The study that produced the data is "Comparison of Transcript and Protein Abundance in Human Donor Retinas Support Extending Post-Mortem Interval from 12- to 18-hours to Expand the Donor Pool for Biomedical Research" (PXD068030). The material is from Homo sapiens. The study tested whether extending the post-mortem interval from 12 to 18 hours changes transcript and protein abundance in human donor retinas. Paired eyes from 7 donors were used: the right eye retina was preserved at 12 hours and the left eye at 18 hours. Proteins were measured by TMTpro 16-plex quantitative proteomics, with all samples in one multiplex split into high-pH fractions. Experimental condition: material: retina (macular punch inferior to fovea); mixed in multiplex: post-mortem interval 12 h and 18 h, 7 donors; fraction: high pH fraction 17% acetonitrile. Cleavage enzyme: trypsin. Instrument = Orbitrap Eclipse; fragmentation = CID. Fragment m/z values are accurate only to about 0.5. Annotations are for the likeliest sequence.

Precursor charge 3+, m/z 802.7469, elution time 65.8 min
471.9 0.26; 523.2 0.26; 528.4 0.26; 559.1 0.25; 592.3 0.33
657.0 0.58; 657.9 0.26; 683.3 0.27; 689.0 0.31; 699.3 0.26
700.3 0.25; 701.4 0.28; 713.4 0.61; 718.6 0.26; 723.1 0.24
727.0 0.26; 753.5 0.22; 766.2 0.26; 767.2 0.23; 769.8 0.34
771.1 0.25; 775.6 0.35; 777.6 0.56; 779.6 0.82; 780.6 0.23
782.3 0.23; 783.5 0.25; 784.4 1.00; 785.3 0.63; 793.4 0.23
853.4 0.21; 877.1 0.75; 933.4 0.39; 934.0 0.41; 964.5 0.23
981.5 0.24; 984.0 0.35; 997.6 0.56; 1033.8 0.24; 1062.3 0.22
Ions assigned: b5(2+) (471.9) | y4-H2O (523.2) | b6(2+) (528.4) | b7(2+) (592.3) | b8(2+) (657.0) | b9(2+) (713.4) | b10(2+) (777.6) | y6 (782.3) | y7 (853.4) | b12(2+) (877.1) | b13(2+) (933.4) | y8 (981.5) | b14(2+) (997.6) | b15(2+) (1062.3)
Peptide: [+304.2071]-LHEEEIQELQAQIQEQH
Assignment confidence: firm
Chemical formula: C97[13C]7H165N27[15N]2O36
Mass error: +1.7 ppm
Explained intensity: 39%
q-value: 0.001
Source protein: Vimentin (VIM, P08670)
Peptide ends: one end was not made by the enzyme
Order taken from the database: L1-E5, Q16-H17